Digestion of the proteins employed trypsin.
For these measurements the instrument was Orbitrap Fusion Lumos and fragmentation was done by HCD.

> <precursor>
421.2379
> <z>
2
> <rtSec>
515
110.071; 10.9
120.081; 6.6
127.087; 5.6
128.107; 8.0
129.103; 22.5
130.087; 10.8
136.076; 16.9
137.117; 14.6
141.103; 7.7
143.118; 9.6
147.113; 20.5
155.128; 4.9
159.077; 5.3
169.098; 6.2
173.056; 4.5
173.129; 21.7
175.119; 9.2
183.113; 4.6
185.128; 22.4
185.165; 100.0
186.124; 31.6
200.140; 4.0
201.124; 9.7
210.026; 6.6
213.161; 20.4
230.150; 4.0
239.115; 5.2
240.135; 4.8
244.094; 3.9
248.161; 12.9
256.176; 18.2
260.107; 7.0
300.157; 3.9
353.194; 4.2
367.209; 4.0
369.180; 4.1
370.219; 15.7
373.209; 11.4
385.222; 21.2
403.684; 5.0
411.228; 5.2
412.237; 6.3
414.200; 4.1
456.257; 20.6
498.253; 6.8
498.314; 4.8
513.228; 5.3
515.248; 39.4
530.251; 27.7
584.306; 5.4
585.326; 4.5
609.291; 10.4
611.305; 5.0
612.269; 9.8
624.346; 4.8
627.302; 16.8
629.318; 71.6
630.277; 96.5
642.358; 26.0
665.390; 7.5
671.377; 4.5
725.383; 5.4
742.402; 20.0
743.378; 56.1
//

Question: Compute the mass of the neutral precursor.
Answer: 840.461 Da, from (m/z − 1.00728) × 2.

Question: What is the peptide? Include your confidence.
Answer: {"VIVC(cam)NTK(+8)": "confident"}

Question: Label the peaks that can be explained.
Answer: 137.117 [y1-H2O], 155.128 [y1], 185.165 [a2], 213.161 [b2], 256.176 [y2], 353.194 [y3-NH3], 370.219 [y3], 412.237 [prec-H2O(2+)], 513.228 [y4-NH3], 530.251 [y4], 611.305 [y5-H2O], 629.318 [y5], 725.383 [y6-NH3], 742.402 [y6]

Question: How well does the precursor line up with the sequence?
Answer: That is an error of -0.7 ppm, since the calculated m/z is 421.2382.

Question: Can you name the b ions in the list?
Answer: b2.

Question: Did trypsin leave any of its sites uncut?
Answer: None.

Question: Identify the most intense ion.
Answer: m/z 185.165: a2, the first 2 residues (VI), charge 1+, minus CO.